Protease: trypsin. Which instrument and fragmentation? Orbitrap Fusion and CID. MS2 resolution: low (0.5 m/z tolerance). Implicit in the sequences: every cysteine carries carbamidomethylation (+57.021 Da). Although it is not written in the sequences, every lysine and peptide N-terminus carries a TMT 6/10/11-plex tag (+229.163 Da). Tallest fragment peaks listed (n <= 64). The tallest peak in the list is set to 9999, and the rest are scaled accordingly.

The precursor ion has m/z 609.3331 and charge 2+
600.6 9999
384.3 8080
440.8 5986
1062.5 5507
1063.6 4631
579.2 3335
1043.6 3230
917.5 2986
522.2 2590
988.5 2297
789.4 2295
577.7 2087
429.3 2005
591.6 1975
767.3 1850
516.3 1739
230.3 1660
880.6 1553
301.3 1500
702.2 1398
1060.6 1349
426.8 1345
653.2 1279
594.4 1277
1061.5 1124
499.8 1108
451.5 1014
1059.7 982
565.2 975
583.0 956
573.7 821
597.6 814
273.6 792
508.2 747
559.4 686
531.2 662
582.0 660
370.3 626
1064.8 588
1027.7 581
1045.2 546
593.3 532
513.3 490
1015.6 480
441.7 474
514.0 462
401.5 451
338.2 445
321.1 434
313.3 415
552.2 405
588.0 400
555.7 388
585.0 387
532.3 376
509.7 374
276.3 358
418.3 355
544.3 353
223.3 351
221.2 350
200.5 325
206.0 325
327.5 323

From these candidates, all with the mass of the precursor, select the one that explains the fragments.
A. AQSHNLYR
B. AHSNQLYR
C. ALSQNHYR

A: AQSHNLYR.

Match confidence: 0.99
Ions assigned: b1 (301.3), y2-NH3 (321.1), y2 (338.2), b5++ (384.3), a2 (401.5), b2 (429.3), b6++ (440.8), y3 (451.5), b3 (516.3), y4 (565.2), precursor-H2O++ (600.6), b4 (653.2), y5 (702.2), b5 (767.3), y6 (789.4), b6 (880.6), y7 (917.5), a7 (1015.6), b7 (1043.6)